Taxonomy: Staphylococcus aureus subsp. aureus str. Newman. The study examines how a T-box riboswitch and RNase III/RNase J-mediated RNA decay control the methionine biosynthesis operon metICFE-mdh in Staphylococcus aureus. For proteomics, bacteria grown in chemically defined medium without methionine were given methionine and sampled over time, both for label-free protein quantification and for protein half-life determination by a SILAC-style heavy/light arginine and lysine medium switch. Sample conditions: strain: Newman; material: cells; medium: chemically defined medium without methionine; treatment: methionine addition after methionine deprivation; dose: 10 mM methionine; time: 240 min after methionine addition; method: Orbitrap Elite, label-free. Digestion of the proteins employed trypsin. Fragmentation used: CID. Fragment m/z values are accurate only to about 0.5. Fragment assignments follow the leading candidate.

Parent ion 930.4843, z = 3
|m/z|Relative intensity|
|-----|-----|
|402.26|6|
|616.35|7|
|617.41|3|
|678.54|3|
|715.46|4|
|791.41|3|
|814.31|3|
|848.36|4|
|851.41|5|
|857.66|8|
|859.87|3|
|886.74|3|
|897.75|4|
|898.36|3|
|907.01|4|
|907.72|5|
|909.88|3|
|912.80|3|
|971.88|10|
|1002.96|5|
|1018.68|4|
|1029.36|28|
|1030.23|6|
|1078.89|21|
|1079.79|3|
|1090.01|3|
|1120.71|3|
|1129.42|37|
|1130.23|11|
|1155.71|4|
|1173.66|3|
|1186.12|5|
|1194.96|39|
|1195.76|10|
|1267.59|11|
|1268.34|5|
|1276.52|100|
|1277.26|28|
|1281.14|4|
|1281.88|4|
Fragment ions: y6 678.54, y7 +I 791.41, y9 +NI 1018.68, y10 +H 1155.71, y14^2+ 814.31, y15^2+ +S 857.66, y16^2+ +V 907.01, y17^2+ +E 971.88, y18^2+ +D 1029.36, y19^2+ +V 1078.89, y20^2+ +T 1129.42, y21^2+ +M 1194.96, y22^2+ +Y 1276.52, b3 +[Delta:H(2)C(2)]-VLY 402.26, b5-H2O 616.35, b6-H2O 715.46, y22-H2O^2+ or y22-NH3^2+ 1267.59, b5-H2O 13C 617.41
ID: [Delta:H(2)C(2)]-VLYMTVDEVSDEKVHNIITTLSEK - probable
PTMs: an acetaldehyde adduct on the N-terminus
Theoretical neutral mass: 2788.4205 Da
Mass error: +3.8 ppm
Matched intensity: 71%
Backbone bonds with an ion: 13 of 23
From protein: Phosphoribosylformylglycinamidine synthase subunit PurS (purS, A0A8G2HZG4)
Position in protein: 42-65
Residues whose order the peaks leave open: V1-L2, D11-V14, N16-I17, T19-K24